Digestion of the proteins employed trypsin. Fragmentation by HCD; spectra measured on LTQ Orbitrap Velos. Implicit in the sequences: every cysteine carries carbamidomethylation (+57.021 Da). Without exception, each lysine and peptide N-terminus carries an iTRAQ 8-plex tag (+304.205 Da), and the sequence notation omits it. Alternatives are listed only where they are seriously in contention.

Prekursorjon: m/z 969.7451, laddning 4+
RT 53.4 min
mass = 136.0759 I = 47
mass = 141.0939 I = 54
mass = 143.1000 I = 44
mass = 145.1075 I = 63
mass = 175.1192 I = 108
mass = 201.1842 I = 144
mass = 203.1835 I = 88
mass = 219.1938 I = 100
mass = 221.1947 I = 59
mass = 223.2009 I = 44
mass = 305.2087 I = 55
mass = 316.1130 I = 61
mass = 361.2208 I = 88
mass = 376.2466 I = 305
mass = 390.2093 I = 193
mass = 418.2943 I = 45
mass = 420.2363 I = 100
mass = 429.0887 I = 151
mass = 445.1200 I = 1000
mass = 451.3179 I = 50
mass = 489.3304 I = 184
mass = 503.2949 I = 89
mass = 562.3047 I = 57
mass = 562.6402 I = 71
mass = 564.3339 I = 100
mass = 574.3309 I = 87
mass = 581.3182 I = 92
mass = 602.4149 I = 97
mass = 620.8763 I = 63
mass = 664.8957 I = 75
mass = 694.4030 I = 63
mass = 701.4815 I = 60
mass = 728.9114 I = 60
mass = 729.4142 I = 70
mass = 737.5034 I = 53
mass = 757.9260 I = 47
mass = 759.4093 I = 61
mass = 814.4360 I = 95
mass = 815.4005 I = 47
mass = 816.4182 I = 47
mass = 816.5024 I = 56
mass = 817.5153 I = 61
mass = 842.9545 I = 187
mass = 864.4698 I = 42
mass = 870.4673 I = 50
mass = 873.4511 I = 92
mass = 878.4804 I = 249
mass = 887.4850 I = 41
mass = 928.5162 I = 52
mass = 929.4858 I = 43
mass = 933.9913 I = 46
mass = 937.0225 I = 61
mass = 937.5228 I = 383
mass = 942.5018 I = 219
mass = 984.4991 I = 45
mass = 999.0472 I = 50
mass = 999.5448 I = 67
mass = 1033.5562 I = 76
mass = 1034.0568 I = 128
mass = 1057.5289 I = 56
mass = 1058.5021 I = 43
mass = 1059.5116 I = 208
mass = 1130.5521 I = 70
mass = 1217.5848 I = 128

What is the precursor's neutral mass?
Using (m/z − 1.00728) × 4, the mass is 3874.951 Da.

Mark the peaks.
y1 (175.1192) | y3 (390.2093) | y4 (503.2949) | y5 (574.3309) | y7 (759.4093) | y8 (873.4511) | y10 (1059.5116) | y11 (1130.5521) | y12 (1217.5848) | b1 (737.5034) | b4^2 (564.3339) | b5^2 (620.8763) | b7^2 (728.9114) | b9^2 (814.4360) | b10^2 (842.9545) | b11^2 (878.4804) | b12^2 (942.5018) | b13^2 (999.0472) | y9-18 (984.4991) | b12-17^2 (933.9913) | b14-18^2 (1033.5562) | b14-17^2 (1034.0568) | int. AED (316.1130) | tag ion (305.2087) | b7^2 M+1 (729.4142) | b13^2 M+1 (999.5448)

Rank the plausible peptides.
KFQDLSEGNGAQLSFAEDISAGENGQALSQR
Reliability: 99%

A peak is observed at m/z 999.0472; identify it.
m/z 999.0472 is labelled b13^2, which refers to the first 13 residues (KFQDLSEGNGAQL), charge 2+.